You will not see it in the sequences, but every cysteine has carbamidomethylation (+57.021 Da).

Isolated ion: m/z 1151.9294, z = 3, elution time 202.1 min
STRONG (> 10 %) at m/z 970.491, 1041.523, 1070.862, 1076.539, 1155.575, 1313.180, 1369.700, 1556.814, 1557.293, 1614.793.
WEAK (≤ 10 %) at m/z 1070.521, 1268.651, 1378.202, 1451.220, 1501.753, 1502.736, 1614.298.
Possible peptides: {"LLPQTFEGGTLQSKEIDNLTINAGQLTHAMGR": "tentative, 40%", "LLPQTFEGGTIQSKEIDNLTINAGQLTHAMGR": "tentative, 40%", "LLPQTFEGGTIQSKEIDNLTLNAGQLTHAMGR": "doubtful, 10%"}
The sequence fits with Ile and with Leu.
Precursor neutral mass: 3452.766 Da
Labelled peaks (first sequence):
  970.491 y9
  1041.523 y10
  1076.539 y20-NH3^2
  1155.575 y11
  1268.651 y12
  1313.180 y25^2
  1369.700 y13
  1451.220 y27^2
  1501.753 y28^2
  1557.293 y29-NH3^2
  1614.298 y30^2
  1614.793 y30^2+i

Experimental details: The sample was taken from Pseudomonas putida KT2440. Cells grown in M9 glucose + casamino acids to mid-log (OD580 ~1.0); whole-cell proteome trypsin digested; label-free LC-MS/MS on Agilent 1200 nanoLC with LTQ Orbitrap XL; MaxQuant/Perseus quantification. Experimental condition: strain: PaW85 (KT2440 isogenic); material: whole cells; genotype: truA deletion; medium: M9 glucose + casamino acids; time: mid-log phase. Peptides were generated by digestion with trypsin. Spectra from LTQ Orbitrap XL.